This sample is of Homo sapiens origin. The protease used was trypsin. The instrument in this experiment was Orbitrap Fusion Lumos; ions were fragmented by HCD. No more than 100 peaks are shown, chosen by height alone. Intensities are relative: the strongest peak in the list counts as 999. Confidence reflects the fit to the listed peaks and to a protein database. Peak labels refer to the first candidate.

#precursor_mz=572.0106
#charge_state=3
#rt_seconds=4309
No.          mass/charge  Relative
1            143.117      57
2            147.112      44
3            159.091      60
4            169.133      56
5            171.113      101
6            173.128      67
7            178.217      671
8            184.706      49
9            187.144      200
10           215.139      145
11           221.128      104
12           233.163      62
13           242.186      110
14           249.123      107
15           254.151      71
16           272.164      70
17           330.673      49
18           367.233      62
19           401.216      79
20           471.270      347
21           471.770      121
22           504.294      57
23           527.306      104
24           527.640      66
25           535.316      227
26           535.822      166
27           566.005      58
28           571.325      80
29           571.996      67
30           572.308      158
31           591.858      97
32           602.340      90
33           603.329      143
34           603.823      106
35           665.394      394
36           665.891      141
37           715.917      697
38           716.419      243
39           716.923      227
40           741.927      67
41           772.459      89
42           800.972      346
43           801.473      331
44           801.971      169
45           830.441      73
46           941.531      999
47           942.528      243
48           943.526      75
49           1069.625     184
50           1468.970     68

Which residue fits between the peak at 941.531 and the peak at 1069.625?
The gap amounts to 128.094; the matching residue is lysine (K) at residue mass 128.095.

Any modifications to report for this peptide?
Yes, specifically a diglycine remnant of ubiquitin on K9.

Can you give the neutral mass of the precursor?
A neutral mass of 1713.010 Da follows from (m/z − 1.00728) × 3.

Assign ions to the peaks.
| m/z | ion |
|---|---|
| 143.117 | a2+ |
| 159.091 | imm W |
| 171.113 | b2+ |
| 187.144 | int(LT-CO) |
| 215.139 | int(LT) |
| 221.128 | int(TF-CO) |
| 242.186 | int(LK) |
| 249.123 | int(TF) |
| 367.233 | b4-H2O+ |
| 471.270 | y7++ |
| 471.770 | y7++ isotope |
| 535.316 | y8++ |
| 535.822 | y8++ isotope |
| 566.005 | prec-H2O+++ |
| 591.858 | y9++ |
| 602.340 | y5+ |
| 665.394 | y10++ |
| 665.891 | y10++ isotope |
| 715.917 | y11++ |
| 716.419 | y11++ isotope |
| 716.923 | y11++ 2nd isotope |
| 772.459 | y12++ |
| 800.972 | y13++ |
| 801.473 | y13++ isotope |
| 801.971 | y13++ 2nd isotope |
| 941.531 | y7+ |
| 942.528 | y7+ isotope |
| 943.526 | y7+ 2nd isotope |
| 1069.625 | y8+ |

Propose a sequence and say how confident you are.
LGLTFLKPK[+114.0429]VAAWR
Confidence: 0.99
Competing matches: n/a

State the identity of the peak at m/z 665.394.
The peak at m/z 665.394 is y10++: the last 10 residues (FLKPKVAAWR), charge 2+.

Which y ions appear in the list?
y5, y7, y8, y9, y10, y11, y12 and y13.

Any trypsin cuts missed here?
None present.